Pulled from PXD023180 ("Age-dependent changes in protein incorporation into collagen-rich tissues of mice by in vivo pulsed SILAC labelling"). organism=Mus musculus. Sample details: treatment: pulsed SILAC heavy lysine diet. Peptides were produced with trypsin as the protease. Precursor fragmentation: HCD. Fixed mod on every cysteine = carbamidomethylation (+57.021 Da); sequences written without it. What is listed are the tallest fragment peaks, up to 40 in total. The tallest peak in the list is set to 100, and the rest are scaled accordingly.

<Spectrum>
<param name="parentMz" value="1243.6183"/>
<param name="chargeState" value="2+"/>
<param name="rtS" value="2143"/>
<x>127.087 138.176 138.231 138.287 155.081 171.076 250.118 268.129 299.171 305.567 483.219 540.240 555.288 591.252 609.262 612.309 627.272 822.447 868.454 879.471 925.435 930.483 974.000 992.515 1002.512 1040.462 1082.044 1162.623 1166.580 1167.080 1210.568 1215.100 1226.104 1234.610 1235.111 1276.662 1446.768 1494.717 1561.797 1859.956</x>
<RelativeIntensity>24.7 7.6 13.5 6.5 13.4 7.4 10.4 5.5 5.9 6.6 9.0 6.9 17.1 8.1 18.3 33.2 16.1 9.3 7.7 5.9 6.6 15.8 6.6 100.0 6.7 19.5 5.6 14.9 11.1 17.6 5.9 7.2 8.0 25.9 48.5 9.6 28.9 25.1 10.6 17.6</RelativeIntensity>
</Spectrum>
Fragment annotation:
a2 127.087
b2 155.081
internal P[+15.9949]G 171.076
b3-H2O 250.118
b3 268.129
internal P[+15.9949]GK 299.171
b6 483.219
b7 540.240
y5 555.288
b8-H2O 609.262
y6 612.309
b8 627.272
y8 822.447
y9 879.471
b11 925.435
y19^2 930.483
y20^2 974.000
y10 992.515
y21^2 1002.512
b12 1040.462
y12 1162.623
y25^2 1166.580
y25^2 isotope 1167.080
b14 1210.568
y26^2 1215.100
parent-H2O^2 1234.610
parent-NH3^2 1235.111
y13 1276.662
y15 1446.768
b17 1494.717
y16 1561.797
y19 1859.956
Proposed peptides:
1) GPP[+15.9949]GSAGSP[+15.9949]GKDGLNGLP[+15.9949]GPIGP[+15.9949]P[+15.9949]GPR - speculative
2) GPP[+15.9949]GSAGSP[+15.9949]GKDGLNGLP[+15.9949]GPIGPP[+15.9949]GP[+15.9949]R - speculative
The peaks do not settle the modification site.
Precursor neutral mass: 2485.222 Da